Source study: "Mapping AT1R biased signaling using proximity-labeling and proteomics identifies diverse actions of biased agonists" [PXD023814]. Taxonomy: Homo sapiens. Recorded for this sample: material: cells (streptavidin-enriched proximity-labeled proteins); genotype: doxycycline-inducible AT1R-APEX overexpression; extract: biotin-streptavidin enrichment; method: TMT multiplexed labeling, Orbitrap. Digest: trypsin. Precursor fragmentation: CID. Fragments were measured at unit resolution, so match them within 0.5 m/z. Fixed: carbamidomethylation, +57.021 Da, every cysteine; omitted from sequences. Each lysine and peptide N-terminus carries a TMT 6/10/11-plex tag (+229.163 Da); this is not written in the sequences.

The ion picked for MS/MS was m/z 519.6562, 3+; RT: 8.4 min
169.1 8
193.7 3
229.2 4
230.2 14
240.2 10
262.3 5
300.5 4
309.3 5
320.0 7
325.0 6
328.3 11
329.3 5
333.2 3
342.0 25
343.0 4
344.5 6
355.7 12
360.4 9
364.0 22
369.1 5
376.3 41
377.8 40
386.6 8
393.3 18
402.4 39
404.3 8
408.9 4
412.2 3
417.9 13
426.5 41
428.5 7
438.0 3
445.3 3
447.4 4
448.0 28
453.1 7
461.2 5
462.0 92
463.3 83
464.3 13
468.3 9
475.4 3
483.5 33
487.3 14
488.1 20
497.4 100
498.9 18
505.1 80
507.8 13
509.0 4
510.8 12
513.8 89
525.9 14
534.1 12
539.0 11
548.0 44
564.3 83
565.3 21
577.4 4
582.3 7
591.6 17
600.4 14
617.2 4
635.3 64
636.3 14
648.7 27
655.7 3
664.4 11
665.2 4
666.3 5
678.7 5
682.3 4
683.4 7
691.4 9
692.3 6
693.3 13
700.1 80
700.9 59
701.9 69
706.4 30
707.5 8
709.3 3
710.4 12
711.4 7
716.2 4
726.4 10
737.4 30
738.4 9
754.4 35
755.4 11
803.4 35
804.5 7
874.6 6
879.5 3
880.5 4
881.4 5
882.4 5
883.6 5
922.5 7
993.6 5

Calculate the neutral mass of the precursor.
In daltons, 1555.947, from (m/z − 1.00728) × 3.

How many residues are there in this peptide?
Residues: 11.

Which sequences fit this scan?
* RVPTAPAATSK [0.99]

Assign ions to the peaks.
y1 = 376.3, b5^2+ = 377.8, y6-H2O^2+ = 393.3, y6^2+ = 402.4, b6^2+ = 426.5, y2-H2O = 445.3, b7^2+ = 462.0, y2 = 463.3, y2 iso1 = 464.3, b2-NH3 = 468.3, b8^2+ = 497.4, parent-H2O^3+ = 513.8, b9^2+ = 548.0, y3 = 564.3, b10^2+ = 591.6, y4 = 635.3, y4 iso1 = 636.3, b4-NH3 = 666.3, b4 = 683.4, y5 = 706.4, y5 iso1 = 707.5, b5 = 754.4, b5 iso1 = 755.4, y6 = 803.4, y6 iso1 = 804.5, y7 = 874.6, b7 = 922.5, b8 = 993.6